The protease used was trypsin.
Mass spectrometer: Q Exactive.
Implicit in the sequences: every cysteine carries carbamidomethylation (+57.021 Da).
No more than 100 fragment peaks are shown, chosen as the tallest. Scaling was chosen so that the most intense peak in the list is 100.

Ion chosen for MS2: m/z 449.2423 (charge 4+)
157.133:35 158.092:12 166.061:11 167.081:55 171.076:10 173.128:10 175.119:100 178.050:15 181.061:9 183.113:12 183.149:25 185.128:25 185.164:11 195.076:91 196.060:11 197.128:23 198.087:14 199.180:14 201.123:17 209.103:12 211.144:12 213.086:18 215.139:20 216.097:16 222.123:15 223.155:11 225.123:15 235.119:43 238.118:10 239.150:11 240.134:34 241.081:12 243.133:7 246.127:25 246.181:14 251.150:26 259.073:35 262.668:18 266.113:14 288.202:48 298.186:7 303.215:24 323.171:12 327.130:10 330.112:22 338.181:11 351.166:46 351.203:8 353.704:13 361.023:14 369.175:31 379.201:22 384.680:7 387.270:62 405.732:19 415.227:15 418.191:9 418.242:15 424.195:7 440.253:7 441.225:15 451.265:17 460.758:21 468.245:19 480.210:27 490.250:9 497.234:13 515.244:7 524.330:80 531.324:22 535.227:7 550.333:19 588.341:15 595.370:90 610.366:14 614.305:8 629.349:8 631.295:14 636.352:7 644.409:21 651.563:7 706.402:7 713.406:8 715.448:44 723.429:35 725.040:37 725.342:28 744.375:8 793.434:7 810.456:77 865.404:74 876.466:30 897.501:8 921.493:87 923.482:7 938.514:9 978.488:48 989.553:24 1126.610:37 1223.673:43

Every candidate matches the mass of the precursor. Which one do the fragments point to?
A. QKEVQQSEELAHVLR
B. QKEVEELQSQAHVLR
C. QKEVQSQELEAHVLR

B - QKEVEELQSQAHVLR. The counts of b and y ions that match are 7 for A, 12 for B and 7 for C.

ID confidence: 99%
Ion assignments: [(158.092, "y1-NH3"), (175.119, "y1"), (239.150, "b2-H2O"), (240.134, "b2-NH3"), (262.668, "y4^2"), (288.202, "y2"), (298.186, "y5^2"), (351.203, "y9^3"), (353.704, "y6-NH3^2"), (369.175, "b3-NH3"), (387.270, "y3"), (405.732, "y7^2"), (424.195, "int. SQAH"), (460.758, "y8-H2O^2"), (468.245, "b4-NH3"), (524.330, "y4"), (595.370, "y5"), (706.402, "y6-NH3"), (723.429, "y6"), (725.342, "b6-H2O"), (793.434, "y7-NH3"), (810.456, "y7"), (921.493, "y8-NH3"), (938.514, "y8")]